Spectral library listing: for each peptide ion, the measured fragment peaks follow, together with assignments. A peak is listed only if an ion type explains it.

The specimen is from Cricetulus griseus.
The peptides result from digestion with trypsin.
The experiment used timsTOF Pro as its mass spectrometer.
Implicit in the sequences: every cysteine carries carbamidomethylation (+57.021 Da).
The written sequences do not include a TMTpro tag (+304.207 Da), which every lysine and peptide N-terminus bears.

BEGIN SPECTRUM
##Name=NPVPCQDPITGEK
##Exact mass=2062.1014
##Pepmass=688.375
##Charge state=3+
[419.257, 607] b1
[451.319, 350] y1
[516.308, 253] b2
[580.364, 122] y2
[587.381, 339] a3
[615.377, 999] b3
[637.382, 417] y3
[738.430, 733] y4
[948.568, 376] y6
[1115.549, 173] b7
[1191.656, 365] y8
END SPECTRUM
Assignment confidence: 0.99

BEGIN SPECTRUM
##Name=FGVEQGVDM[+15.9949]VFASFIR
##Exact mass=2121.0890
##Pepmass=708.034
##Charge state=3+
[120.082, 999] imm. F
[157.108, 100] y1-H2O
[175.120, 201] y1
[509.306, 184] b2
[522.294, 64] y4
[580.384, 491] a3
[593.338, 186] y5
[608.372, 167] b3
[737.415, 347] b4
[740.410, 164] y6
[839.480, 168] y7
[894.505, 66] a6
[922.493, 179] b6
[1037.540, 154] y9-CH4SO
[1118.585, 70] b8-H2O
END SPECTRUM
Assignment confidence: 0.99

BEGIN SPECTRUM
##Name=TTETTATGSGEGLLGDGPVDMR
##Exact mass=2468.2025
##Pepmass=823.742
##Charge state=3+
[155.083, 244] GP internal
[175.120, 272] y1
[306.158, 271] y2
[507.308, 134] b2
[617.305, 175] y5
[636.352, 308] b3
[674.326, 999] y6
[719.388, 122] b4-H2O
[737.397, 332] b4
[789.355, 251] y7
[820.439, 150] b5-H2O
[838.447, 360] b5
[846.376, 873] y8
[891.475, 268] b6-H2O
[909.479, 409] b6
[959.463, 342] y9
[1010.529, 166] b7
[1129.573, 195] y11
[1379.672, 255] b12-H2O
END SPECTRUM
Assignment confidence: 0.99

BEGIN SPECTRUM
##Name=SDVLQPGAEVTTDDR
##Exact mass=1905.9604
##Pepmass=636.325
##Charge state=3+
[175.121, 260] y1
[290.147, 166] y2
[506.220, 116] y4
[507.274, 602] b2
[578.346, 165] a3
[606.341, 999] b3
[607.269, 111] y5
[706.342, 192] y6
[719.427, 340] b4
[906.422, 230] y8
[963.441, 121] y9
[1060.492, 557] y10
[1170.526, 154] y11-H2O
END SPECTRUM
Assignment confidence: 0.99